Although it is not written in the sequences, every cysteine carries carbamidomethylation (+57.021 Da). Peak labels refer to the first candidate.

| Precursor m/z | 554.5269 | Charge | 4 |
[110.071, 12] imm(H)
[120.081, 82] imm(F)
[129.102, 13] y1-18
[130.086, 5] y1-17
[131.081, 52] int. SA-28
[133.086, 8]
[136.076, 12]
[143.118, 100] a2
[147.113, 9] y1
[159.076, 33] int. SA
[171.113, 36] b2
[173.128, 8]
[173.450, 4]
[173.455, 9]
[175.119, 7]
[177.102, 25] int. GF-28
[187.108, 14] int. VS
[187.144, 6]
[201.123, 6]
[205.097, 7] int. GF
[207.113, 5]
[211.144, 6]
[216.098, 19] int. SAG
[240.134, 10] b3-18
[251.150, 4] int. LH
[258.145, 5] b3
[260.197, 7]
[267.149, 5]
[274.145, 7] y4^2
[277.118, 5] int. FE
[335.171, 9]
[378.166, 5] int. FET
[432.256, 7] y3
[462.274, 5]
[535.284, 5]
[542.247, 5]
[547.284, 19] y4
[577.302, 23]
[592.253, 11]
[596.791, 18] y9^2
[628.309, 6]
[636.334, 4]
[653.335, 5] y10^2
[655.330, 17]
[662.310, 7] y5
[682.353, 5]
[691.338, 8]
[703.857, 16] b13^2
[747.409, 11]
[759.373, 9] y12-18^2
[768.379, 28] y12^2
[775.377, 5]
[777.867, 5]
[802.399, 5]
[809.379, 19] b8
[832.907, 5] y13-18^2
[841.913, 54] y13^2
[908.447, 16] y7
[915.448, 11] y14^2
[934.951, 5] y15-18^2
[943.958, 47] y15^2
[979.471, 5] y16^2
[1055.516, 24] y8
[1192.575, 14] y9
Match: AVSAGFFETLHFVFDDREK - 0.99
Chemical formula: C103H147N25O30 | Monoisotopic mass: 2214.0746 Da | Matched intensity: 78% | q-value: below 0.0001 | Source protein: Phenylalanine--tRNA ligase beta subunit (pheT, A0AA86DXI8)

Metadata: Species listed for the study: Sulfurospirillum multivorans and Sulfurospirillum cavolei NBRC 109482. Recorded for this sample: material: cells; extract: crude extract, short SDS gel cleanup. The protein sample was treated with trypsin for digestion. Fragmentation by HCD; spectra measured on Orbitrap Fusion.